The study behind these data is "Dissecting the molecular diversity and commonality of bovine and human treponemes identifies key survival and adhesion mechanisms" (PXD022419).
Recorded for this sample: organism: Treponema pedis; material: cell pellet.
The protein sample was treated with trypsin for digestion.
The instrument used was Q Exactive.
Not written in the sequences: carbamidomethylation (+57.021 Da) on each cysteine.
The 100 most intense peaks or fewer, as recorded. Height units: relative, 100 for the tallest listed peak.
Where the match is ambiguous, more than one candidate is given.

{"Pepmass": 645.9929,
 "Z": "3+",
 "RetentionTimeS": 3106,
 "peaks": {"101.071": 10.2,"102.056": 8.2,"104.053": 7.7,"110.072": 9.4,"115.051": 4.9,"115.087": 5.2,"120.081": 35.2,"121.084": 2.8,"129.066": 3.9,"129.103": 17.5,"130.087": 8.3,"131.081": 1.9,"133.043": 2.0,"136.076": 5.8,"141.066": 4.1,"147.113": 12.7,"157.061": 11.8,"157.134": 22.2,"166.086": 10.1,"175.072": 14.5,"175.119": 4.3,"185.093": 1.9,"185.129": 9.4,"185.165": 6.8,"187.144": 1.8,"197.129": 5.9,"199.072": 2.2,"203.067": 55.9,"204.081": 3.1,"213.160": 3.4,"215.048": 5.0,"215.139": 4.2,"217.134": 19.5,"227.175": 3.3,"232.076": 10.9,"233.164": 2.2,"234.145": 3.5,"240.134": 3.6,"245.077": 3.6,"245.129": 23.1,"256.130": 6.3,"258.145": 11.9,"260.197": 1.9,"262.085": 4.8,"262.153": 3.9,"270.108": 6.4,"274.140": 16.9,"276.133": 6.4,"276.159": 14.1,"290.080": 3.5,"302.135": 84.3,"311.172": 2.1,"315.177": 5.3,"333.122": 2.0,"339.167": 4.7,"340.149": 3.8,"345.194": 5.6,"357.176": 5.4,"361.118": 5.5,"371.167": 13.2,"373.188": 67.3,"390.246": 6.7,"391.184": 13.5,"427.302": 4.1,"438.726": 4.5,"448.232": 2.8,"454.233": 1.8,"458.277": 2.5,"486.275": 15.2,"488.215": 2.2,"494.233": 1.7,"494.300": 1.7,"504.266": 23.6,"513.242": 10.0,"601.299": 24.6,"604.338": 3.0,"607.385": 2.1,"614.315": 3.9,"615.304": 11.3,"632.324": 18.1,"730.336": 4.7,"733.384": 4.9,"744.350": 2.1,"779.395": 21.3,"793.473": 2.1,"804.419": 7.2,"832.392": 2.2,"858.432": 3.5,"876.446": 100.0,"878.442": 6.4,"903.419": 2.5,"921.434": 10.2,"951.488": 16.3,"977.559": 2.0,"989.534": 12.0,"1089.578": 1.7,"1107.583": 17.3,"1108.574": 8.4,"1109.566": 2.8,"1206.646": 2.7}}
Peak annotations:
y1	175.119
y2	262.153
y3	390.246
y5	604.338
y6	733.384
y7	804.419
y8	951.488
y10	1107.583
y11	1206.646
b2	232.076
b3	361.118
y10-H2O	1089.578
a2	204.081
a3	333.122
imm(E)	102.056
imm(F)	120.081
imm(C(cam))	133.043
imm(F)+i	121.084
Candidate sequences:
1) ACEIANAVGVFAEVDKSR	0.90
Mods: only the fixed ones
Backbone bonds with an ion: 11 of 17
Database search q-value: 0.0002
Neutral mass: 1934.957 Da
Further peaks fit a co-eluting peptide: SDVLPFQIDEK, charge 2, m/z 645.83; its peaks: y1 147.113, b2 203.067, b3 302.135, y3 391.184, y4 504.266, y5 632.324, y6 779.395, y7 876.446, y8 989.534